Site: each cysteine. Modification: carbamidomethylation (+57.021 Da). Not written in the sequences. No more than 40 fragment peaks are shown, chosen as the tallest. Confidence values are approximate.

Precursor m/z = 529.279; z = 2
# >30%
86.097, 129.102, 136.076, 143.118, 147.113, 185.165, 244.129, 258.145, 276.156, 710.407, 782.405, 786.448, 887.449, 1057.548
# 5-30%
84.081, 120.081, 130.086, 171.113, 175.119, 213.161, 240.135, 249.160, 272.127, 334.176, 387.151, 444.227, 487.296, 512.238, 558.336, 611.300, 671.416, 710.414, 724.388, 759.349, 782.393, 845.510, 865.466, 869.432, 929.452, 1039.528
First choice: GIYLVVDEK with a sodium ion in place of a proton (+21.982 Da) (unlocalised)
Posterior probability: 0.90
Lower-ranked matches: none in contention
Measured neutral mass: 1056.543 Da
Explained peaks:
| m/z | ion |
|---|---|
| 147.113 | y1 +K |
| 276.156 | y2 +E |
| 512.238 | y4 +VD[Cation:Na] |
| 611.300 | y5 +V |
| 724.388 | y6 +L |
| 887.449 | y7 +Y |
| 444.227 | y7^2 |
| 171.113 | b2 +GI |
| 334.176 | b3 +Y |
| 782.405 | b7 |
| 129.102 | y1-18 |
| 130.086 | y1-17 |
| 258.145 | y2-18 |
| 869.432 | y7-18 |
| 143.118 | a2 |
| 1057.548 | parent |
| 185.165 | int LV-28 |
| 213.161 | int LV |
| 84.081 | imm. K-17 |
| 86.097 | imm. L/I |
| 136.076 | imm. Y |

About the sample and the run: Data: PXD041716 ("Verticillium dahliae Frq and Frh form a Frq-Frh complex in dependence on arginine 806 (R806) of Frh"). This sample is of Verticillium dahliae JR2 origin. Recorded for this sample: strain: JR2; material: mycelium; medium: simulated xylem medium; time: 2 days; extract: GFP pull-down eluate. Proteolysis was carried out with trypsin. MS instrument: Q Exactive HF. Processing: isotope clusters collapsed and converted to charge 1; other peaks left as measured.